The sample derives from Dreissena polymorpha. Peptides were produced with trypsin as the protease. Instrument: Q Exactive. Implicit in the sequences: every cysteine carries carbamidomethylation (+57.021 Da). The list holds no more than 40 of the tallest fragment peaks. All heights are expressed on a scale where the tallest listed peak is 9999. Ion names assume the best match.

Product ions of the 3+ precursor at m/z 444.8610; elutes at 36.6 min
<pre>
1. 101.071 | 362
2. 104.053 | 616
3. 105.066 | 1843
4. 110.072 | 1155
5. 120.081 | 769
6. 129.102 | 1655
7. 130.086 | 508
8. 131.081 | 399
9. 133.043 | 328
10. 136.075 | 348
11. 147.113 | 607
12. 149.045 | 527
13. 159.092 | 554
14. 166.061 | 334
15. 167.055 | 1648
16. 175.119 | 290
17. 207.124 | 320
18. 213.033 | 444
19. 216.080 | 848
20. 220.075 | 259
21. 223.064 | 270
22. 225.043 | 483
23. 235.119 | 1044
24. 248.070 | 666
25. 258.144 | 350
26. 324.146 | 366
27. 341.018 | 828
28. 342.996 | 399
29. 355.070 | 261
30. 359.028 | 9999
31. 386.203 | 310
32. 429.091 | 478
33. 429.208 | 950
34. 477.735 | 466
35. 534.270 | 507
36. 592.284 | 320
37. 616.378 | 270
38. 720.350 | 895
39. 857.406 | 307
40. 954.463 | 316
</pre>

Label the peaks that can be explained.
101.07 (immonium Q), 104.05 (immonium M), 110.07 (immonium H), 129.10 (y1-H2O), 130.09 (y1-NH3), 133.04 (immonium C(cam)), 147.11 (y1), 159.09 (immonium W), 220.08 (a2), 248.07 (b2), 258.14 (y2-NH3), 386.20 (y3-NH3), 429.21 (y6^2), 477.74 (y7^2), 534.27 (y4), 720.35 (y5), 857.41 (y6), 954.46 (y7)

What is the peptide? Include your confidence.
SCMPHWMQQK
Confidence: very strong
Alternatives: none found

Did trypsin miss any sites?
There are none.

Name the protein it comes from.
SAM-dependent MTase RsmB/NOP-type domain-containing protein (DPMN_169396, A0A9D4IC68), residues 504 to 513.